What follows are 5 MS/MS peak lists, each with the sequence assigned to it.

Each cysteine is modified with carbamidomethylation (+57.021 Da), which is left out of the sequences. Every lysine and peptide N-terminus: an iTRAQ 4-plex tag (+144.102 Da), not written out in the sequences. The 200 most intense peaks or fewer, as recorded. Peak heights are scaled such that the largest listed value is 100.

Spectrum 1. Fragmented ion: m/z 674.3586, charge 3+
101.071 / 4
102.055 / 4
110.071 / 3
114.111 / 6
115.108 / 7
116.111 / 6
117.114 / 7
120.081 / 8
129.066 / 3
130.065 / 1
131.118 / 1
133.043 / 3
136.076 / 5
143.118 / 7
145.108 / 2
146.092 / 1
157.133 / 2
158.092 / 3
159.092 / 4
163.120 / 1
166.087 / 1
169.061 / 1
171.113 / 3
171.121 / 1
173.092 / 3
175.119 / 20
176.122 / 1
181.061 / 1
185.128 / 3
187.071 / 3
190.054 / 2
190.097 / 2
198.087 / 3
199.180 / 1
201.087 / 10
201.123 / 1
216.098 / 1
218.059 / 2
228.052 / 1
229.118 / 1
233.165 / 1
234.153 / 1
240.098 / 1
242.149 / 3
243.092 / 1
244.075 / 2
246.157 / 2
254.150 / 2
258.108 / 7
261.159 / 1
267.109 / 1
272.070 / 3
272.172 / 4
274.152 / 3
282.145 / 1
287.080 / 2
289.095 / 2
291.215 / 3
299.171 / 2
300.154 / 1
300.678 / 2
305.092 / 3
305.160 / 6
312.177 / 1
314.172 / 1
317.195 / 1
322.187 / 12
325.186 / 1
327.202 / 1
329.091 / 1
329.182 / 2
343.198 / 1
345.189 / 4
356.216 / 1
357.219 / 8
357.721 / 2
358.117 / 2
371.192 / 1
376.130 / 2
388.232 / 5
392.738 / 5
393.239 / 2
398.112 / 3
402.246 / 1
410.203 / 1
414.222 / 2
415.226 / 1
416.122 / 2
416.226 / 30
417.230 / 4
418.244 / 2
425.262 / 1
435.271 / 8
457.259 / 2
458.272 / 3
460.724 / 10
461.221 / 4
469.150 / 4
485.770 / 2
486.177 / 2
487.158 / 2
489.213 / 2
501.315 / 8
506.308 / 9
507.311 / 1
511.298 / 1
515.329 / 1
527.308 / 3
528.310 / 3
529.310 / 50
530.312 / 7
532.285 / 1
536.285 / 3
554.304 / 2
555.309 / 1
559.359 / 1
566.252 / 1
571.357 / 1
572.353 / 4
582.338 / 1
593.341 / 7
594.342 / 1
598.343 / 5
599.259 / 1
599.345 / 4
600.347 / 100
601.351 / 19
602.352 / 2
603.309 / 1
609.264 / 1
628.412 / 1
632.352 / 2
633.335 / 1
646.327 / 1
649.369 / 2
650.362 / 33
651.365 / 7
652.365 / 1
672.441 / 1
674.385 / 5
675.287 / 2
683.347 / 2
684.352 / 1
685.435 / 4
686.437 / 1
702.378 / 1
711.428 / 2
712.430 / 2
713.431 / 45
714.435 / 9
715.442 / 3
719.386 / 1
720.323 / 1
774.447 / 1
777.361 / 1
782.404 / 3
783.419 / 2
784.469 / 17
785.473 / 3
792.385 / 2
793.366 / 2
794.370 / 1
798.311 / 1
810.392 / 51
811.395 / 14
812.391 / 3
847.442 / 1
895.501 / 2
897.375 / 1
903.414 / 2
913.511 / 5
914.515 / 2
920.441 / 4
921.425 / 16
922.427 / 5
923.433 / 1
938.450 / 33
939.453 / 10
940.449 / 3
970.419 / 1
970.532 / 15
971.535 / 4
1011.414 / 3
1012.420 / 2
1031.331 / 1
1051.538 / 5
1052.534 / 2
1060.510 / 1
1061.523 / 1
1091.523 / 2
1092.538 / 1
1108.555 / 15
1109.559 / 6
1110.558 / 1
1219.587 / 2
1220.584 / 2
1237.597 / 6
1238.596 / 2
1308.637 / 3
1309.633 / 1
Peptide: EAALALAEGLQCGSALFR
Certainty: 0.99
Molecular formula: C85[13C]3H145N24[15N]O27S | Bonds covered: 17 of 17
Matched peaks: 101.07: Q immonium | 102.06: E immonium | 114.11: reporter | 115.11: reporter | 116.11: reporter | 117.11: reporter | 120.08: F immonium | 133.04: C(cam) immonium | 143.12: internal-GL-CO | 145.11: tag ion | 157.13: internal-AL-CO | 158.09: y1-NH3 | 169.06: internal-EG-H2O | 171.11: internal-GL | 173.09: internal-AE-CO | 175.12: y1 | 176.12: y1 isotope | 185.13: internal-AL | 187.07: internal-EG | 198.09: internal-GSA-H2O | 201.09: internal-AE | 216.10: internal-GSA | 218.06: internal-CG | 233.17: internal-LF-CO | 240.10: internal-AEG-H2O | 242.15: internal-LQ | 246.16: a1 | 258.11: internal-AEG | 261.16: internal-LF | 274.15: b1 | 282.15: internal-EGL-H2O | 287.08: internal-CGS-H2O | 289.10: internal-QC | 299.17: internal-GLQ | 300.15: internal-EGL | 305.09: internal-CGS | 305.16: y2-NH3 | 314.17: internal-LAE | 317.20: a2 | 322.19: y2 | 327.20: internal-AALA | 329.18: internal-GSAL | 345.19: b2 | 371.19: internal-LAEG | 376.13: internal-CGSA | 388.23: a3 | 416.23: b3 | 417.23: b3 isotope | 418.24: y3-NH3 | 435.27: y3 | 460.72: y8-H2O(2+) | 461.22: y8-H2O(2+) isotope | 501.32: a4 | 506.31: y4 | 507.31: y4 isotope | 511.30: b4-H2O | 529.31: b4 | 530.31: b4 isotope | 572.35: a5 | 582.34: b5-H2O | 593.34: y5 | 594.34: y5 isotope | 600.35: b5 | 601.35: b5 isotope | 602.35: b5 2nd isotope | 632.35: y6-H2O | 633.34: y6-NH3 | 650.36: y6 | 651.37: y6 isotope | 652.37: y6 2nd isotope | 685.44: a6 | 686.44: a6 isotope | 713.43: b6 | 714.44: b6 isotope | 715.44: b6 2nd isotope | 784.47: b7 | 785.47: b7 isotope | 792.39: y7-H2O | 793.37: y7-NH3 | 794.37: y7-NH3 isotope | 810.39: y7 | 811.40: y7 isotope | 812.39: y7 2nd isotope | 895.50: b8-H2O | 913.51: b8 | 914.52: b8 isotope | 920.44: y8-H2O | 921.43: y8-NH3 | 922.43: y8-NH3 isotope | 923.43: y8-NH3 2nd isotope | 938.45: y8 | 939.45: y8 isotope | 940.45: y8 2nd isotope | 970.53: b9 | 971.54: b9 isotope | 1051.54: y9 | 1052.53: y9 isotope | 1091.52: y10-NH3 | 1108.56: y10 | 1109.56: y10 isotope | 1110.56: y10 2nd isotope | 1219.59: y11-H2O | 1220.58: y11-H2O isotope | 1237.60: y11 | 1238.60: y11 isotope | 1308.64: y12 | 1309.63: y12 isotope

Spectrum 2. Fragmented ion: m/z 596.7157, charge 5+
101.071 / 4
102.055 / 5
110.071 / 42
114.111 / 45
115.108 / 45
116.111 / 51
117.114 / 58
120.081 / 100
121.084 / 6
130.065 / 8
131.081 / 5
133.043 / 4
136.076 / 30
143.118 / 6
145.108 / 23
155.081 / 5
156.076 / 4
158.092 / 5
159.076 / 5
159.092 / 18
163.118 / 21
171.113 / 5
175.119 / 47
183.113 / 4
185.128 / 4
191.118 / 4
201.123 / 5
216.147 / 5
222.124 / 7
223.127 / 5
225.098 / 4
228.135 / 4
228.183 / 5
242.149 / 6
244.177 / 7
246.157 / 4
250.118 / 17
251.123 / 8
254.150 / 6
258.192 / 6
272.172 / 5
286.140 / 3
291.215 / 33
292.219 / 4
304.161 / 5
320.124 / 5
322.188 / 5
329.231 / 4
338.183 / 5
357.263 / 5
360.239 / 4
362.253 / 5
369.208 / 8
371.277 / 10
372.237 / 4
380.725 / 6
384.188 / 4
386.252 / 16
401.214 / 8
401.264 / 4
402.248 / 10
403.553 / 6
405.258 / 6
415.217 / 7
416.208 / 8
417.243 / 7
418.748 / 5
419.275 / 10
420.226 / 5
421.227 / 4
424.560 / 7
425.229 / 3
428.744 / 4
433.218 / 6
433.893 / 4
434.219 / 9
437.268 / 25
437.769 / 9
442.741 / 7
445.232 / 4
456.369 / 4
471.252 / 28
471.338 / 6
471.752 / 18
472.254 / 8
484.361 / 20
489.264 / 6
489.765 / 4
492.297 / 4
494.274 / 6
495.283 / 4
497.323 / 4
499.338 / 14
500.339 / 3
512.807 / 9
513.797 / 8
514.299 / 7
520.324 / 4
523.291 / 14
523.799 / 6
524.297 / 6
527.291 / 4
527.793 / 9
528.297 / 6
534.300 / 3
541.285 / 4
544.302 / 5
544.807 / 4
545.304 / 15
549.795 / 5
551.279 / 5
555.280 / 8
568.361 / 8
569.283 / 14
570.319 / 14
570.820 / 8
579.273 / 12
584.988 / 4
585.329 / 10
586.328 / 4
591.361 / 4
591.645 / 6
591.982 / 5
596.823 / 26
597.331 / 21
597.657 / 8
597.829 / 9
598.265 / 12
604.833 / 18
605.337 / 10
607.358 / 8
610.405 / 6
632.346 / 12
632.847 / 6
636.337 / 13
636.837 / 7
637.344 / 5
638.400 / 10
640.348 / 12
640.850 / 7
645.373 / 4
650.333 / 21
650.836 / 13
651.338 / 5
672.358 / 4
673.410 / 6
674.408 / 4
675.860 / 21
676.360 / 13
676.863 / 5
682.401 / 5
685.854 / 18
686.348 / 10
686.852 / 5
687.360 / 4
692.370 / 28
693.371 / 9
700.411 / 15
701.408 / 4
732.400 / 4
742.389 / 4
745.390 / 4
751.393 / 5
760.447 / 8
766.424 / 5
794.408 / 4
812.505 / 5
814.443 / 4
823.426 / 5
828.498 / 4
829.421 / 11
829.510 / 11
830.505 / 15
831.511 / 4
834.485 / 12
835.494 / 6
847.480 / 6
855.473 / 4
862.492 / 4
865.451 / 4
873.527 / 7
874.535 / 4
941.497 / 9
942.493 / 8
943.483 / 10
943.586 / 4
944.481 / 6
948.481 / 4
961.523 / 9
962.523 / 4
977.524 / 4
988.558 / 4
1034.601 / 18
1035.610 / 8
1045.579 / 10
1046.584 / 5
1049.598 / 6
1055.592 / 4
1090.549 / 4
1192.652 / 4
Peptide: VIHENFGIVEGLM[Oxidation]TTVHSYTATQK
Certainty: 0.90
Molecular formula: C127[13C]6H211N33[15N]2O40S | Bonds covered: 13 of 23
Matched peaks: 101.07: Q immonium | 102.06: E immonium | 110.07: H immonium | 114.11: reporter | 115.11: reporter | 116.11: reporter | 117.11: reporter | 120.08: F immonium | 121.08: F immonium isotope | 136.08: Y immonium | 145.11: tag ion | 244.18: b1 | 286.14: internal-VEG | 291.22: y1 | 292.22: y1 isotope | 338.18: internal-TVH | 357.26: b2 | 369.21: b5(2+) | 401.26: y2-H2O | 402.25: y2-NH3 | 419.28: y2 | 442.74: b6(2+) | 471.25: b7(2+) | 471.75: b7(2+) isotope | 472.25: b7(2+) 2nd isotope | 520.32: y3 | 527.79: b8(2+) | 528.30: b8(2+) isotope | 591.36: y4 | 640.35: y10(2+) | 640.85: y10(2+) isotope | 829.42: y21(3+) | 855.47: y6 | 941.50: b7 | 942.49: b7 isotope

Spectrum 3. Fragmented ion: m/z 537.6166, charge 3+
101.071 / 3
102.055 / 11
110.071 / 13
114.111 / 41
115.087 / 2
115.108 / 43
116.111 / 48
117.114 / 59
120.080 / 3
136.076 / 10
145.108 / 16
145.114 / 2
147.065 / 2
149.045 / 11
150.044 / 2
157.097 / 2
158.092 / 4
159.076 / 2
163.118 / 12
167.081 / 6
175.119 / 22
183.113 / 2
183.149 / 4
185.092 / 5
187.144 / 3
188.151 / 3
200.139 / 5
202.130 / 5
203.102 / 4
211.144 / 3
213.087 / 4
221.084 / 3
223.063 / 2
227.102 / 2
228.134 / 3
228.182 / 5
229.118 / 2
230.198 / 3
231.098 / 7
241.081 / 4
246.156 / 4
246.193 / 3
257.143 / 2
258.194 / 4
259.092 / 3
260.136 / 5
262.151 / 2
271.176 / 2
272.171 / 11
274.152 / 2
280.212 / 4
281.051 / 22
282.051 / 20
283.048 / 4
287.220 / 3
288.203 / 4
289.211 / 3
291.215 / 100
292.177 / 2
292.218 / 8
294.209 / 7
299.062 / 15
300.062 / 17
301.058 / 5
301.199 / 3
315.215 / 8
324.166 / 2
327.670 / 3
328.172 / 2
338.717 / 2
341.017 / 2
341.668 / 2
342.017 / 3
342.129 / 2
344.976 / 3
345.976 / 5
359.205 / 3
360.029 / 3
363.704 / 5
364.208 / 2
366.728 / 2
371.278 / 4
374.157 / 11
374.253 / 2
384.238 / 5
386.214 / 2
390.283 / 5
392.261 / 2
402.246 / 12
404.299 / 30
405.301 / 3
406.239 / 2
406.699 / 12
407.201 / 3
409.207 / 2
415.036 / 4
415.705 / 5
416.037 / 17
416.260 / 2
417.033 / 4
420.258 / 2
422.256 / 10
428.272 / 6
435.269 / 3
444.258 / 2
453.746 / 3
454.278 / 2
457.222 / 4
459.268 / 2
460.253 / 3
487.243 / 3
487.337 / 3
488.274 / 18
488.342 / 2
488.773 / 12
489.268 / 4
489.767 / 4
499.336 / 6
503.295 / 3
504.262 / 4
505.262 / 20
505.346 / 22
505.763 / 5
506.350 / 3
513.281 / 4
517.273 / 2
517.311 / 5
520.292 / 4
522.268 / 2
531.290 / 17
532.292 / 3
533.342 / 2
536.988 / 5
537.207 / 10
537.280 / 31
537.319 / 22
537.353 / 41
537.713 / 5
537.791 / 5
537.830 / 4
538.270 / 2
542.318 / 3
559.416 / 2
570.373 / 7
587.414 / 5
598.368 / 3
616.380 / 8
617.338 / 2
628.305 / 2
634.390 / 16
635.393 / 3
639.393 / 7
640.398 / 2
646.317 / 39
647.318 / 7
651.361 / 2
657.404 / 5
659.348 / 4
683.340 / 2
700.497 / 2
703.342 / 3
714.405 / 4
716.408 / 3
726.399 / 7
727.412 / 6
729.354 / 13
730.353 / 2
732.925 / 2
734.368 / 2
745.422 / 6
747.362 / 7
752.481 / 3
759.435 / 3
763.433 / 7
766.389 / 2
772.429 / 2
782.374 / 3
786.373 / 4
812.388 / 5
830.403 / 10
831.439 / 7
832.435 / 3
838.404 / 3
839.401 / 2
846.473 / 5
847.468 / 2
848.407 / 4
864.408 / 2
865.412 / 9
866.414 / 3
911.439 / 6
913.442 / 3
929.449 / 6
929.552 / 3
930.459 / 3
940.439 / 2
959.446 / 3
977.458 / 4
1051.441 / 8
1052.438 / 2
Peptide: GLSEDTTEETLK
Certainty: 0.99
Molecular formula: C62[13C]6H115N15[15N]2O27 | Bonds covered: 11 of 11
Matched peaks: 102.06: E immonium | 114.11: reporter | 115.11: reporter | 116.11: reporter | 117.11: reporter | 145.11: tag ion | 202.13: b1 | 287.22: a2 | 291.22: y1 | 292.22: y1 isotope | 315.22: b2 | 374.25: a3 | 384.24: b3-H2O | 402.25: b3 | 404.30: y2 | 405.30: y2 isotope | 487.34: y3-H2O | 503.30: a4 | 505.35: y3 | 506.35: y3 isotope | 513.28: b4-H2O | 531.29: b4 | 532.29: b4 isotope | 616.38: y4-H2O | 628.31: b5-H2O | 634.39: y4 | 635.39: y4 isotope | 646.32: b5 | 647.32: b5 isotope | 729.35: b6-H2O | 730.35: b6-H2O isotope | 745.42: y5-H2O | 747.36: b6 | 763.43: y5 | 830.40: b7-H2O | 846.47: y6-H2O | 848.41: b7 | 959.45: b8-H2O | 977.46: b8

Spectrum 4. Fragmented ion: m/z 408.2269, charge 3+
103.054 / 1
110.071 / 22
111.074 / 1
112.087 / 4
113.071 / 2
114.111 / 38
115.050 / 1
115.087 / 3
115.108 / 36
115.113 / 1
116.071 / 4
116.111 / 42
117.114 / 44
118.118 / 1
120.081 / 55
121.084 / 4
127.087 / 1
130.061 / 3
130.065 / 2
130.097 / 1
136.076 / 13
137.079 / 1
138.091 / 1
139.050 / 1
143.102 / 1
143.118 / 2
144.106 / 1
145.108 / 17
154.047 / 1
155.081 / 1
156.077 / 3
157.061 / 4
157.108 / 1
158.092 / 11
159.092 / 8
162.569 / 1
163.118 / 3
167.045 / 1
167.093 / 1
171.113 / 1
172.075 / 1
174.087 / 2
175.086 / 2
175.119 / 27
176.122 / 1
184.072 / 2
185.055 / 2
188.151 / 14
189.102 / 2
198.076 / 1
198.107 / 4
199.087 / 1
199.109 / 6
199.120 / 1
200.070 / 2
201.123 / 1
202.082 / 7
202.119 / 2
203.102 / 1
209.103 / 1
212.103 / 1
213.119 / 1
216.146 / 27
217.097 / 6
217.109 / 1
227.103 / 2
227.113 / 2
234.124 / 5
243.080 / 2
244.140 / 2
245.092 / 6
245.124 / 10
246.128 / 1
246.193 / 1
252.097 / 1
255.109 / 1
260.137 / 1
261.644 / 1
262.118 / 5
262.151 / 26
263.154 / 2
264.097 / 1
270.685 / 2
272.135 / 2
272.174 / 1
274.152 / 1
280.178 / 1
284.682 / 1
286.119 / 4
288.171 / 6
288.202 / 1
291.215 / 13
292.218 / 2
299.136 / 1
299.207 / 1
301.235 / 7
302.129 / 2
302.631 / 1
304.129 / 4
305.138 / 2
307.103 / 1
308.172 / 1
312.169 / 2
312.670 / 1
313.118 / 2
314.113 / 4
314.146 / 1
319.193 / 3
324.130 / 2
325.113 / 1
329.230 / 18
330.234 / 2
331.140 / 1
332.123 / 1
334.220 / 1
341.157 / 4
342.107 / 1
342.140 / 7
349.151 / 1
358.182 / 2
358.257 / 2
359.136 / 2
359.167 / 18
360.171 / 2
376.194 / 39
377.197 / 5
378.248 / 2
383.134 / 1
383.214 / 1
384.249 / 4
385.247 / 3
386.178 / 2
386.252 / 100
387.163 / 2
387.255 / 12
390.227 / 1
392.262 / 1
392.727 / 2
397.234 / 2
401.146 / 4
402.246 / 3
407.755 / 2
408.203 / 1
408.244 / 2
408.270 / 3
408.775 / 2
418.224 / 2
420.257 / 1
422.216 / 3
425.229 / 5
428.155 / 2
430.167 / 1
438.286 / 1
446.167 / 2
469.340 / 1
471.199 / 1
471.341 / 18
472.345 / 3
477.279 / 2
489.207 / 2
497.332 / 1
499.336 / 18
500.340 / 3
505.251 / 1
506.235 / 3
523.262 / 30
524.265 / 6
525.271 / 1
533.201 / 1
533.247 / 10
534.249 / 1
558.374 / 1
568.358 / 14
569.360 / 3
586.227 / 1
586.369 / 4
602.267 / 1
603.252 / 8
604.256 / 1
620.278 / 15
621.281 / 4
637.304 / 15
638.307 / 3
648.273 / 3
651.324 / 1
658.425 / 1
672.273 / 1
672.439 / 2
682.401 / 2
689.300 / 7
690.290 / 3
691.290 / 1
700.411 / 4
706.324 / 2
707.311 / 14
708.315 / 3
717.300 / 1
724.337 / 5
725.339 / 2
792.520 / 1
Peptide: ALGLSNFNSR
Certainty: 0.99
Molecular formula: C50[13C]3H87N16[15N]O16 | Bonds covered: 9 of 9
Matched peaks: 112.09: R-NH3 immonium | 114.11: reporter | 115.11: reporter | 115.11: reporter | 116.11: reporter | 117.11: reporter | 118.12: reporter isotope | 120.08: F immonium | 121.08: F immonium isotope | 143.12: internal-LG-CO | 145.11: tag ion | 157.11: y1-H2O | 158.09: y1-NH3 | 171.11: internal-LG | 174.09: internal-SN-CO | 175.12: y1 | 176.12: y1 isotope | 184.07: internal-SN-H2O | 188.15: a1 | 201.12: internal-LS | 202.08: internal-SN | 216.15: b1 | 234.12: internal-NF-CO | 244.14: y2-H2O | 245.12: y2-NH3 | 246.13: y2-NH3 isotope | 262.12: internal-NF | 262.15: y2 | 263.15: y2 isotope | 301.24: a2 | 329.23: b2 | 330.23: b2 isotope | 331.14: internal-SNF-H2O | 349.15: internal-SNF | 358.18: y3-H2O | 358.26: a3 | 359.17: y3-NH3 | 360.17: y3-NH3 isotope | 376.19: y3 | 377.20: y3 isotope | 386.25: b3 | 387.26: b3 isotope | 471.34: a4 | 472.35: a4 isotope | 499.34: b4 | 500.34: b4 isotope | 505.25: y4-H2O | 506.24: y4-NH3 | 523.26: y4 | 524.27: y4 isotope | 525.27: y4 2nd isotope | 558.37: a5 | 568.36: b5-H2O | 569.36: b5-H2O isotope | 586.37: b5 | 620.28: y5-NH3 | 621.28: y5-NH3 isotope | 637.30: y5 | 638.31: y5 isotope | 682.40: b6-H2O | 700.41: b6 | 706.32: y6-H2O | 707.31: y6-NH3 | 708.32: y6-NH3 isotope | 724.34: y6 | 725.34: y6 isotope

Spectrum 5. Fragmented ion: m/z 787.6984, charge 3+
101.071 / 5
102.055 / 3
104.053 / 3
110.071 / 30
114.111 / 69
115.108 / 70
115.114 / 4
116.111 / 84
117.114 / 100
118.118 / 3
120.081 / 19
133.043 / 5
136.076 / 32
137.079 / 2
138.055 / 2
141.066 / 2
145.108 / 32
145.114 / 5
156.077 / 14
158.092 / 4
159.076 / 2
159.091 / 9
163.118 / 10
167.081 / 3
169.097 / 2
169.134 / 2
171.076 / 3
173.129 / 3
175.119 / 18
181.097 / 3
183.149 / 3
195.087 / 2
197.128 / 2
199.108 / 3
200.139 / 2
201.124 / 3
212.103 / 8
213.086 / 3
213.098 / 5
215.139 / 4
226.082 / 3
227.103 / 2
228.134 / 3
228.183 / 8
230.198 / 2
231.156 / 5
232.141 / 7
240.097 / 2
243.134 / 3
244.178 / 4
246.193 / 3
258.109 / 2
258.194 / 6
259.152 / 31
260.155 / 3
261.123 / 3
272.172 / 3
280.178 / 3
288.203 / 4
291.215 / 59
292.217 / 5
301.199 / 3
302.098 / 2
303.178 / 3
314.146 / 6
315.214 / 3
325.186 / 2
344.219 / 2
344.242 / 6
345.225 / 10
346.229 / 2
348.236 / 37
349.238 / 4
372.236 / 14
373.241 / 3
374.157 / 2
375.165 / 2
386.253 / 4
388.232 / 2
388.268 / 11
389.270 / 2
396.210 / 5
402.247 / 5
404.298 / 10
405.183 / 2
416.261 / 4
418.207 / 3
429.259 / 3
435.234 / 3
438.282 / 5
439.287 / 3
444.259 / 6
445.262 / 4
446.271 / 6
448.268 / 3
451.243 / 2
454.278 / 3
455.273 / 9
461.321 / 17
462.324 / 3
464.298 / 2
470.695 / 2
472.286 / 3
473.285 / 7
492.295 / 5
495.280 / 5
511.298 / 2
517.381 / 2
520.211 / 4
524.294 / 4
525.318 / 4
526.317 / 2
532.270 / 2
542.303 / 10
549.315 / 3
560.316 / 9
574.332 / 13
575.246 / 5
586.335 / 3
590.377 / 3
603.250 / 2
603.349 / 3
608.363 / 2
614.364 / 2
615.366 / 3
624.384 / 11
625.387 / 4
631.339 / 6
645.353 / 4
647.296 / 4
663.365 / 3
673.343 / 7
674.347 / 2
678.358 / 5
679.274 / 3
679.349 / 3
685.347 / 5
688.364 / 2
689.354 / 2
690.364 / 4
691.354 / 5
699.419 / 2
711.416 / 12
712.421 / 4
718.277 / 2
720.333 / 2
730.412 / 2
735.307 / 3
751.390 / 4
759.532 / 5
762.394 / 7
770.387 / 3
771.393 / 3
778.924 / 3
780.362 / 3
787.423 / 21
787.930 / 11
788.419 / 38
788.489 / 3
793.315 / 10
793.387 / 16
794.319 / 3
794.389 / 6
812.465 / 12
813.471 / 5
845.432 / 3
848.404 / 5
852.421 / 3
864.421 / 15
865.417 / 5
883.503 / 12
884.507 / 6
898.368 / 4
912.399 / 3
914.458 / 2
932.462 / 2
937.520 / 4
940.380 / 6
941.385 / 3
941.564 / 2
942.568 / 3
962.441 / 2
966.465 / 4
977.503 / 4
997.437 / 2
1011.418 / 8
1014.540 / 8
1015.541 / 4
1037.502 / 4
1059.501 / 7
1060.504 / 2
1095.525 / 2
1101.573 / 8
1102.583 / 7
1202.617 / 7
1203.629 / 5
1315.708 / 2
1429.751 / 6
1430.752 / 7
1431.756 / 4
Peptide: EM[Oxidation]EENFALEAANYQDTIGR
Certainty: 0.98
Molecular formula: C97[13C]3H153N26[15N]O37S | Bonds covered: 12 of 18
Matched peaks: 101.07: Q immonium | 102.06: E immonium | 104.05: M immonium | 114.11: reporter | 115.11: reporter | 115.11: reporter | 116.11: reporter | 117.11: reporter | 118.12: reporter isotope | 120.08: F immonium | 136.08: Y immonium | 137.08: Y immonium isotope | 145.11: tag ion | 158.09: y1-NH3 | 175.12: y1 | 232.14: y2 | 345.23: y3 | 346.23: y3 isotope | 446.27: y4 | 679.27: b4 | 689.35: y6 | 793.32: b5 | 794.32: b5 isotope | 852.42: y7 | 940.38: b6 | 941.39: b6 isotope | 962.44: y17-NH3(2+) | 966.47: y8 | 1011.42: b7 | 1037.50: y9 | 1060.50: b8-CH4SO

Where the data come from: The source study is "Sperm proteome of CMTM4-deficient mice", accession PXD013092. The biological source of the sample is Mus musculus. Sample conditions: material: sperm; itraq mix: Cmtm4 knockout and wild type. Protease used: trypsin. MS instrument: Q Exactive.